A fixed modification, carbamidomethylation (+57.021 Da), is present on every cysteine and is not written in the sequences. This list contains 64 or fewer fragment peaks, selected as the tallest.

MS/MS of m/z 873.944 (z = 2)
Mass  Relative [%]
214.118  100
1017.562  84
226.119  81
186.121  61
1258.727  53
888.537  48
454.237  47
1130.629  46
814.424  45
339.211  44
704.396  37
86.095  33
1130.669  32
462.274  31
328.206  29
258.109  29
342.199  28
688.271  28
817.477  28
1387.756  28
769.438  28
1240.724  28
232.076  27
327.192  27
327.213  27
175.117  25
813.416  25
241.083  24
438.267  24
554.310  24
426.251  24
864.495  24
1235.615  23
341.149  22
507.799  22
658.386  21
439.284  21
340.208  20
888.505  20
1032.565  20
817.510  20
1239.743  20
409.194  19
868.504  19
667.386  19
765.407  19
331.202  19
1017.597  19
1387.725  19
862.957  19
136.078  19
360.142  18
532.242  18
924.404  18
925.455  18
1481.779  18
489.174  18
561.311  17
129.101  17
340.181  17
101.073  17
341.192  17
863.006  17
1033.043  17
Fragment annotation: 86.095: Imm-L/I, 101.073: Imm-Q, 175.117: y1, 232.076: b2, 462.274: y4, 489.174: b4, 704.396: y6, 817.477: y7, 888.505: y8, 1017.562: y9, 1130.629: y10, 1387.756: y12
Leading candidate: ACQEQIEALLESSLR 0.99
Modifications: only the fixed ones | Molecular formula: C72H123N21O27S | Cleavages seen: 10 of 14 | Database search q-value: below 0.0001 | Source protein: G1/S-specific cyclin-D1 (CCND1, P24385) | Residues: 246-260 | Neutral mass: 1745.873 Da

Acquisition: Sample from Homo sapiens. Deep one-shot shotgun proteome profiling of an adult human dermal fibroblast cell line using a two-meter monolithic silica C18 capillary column without prefractionation. Triplicate measurements were merged to build a customised protein database for a project on iPS cells. Protein cleavage by trypsin. Measured on TripleTOF 5600.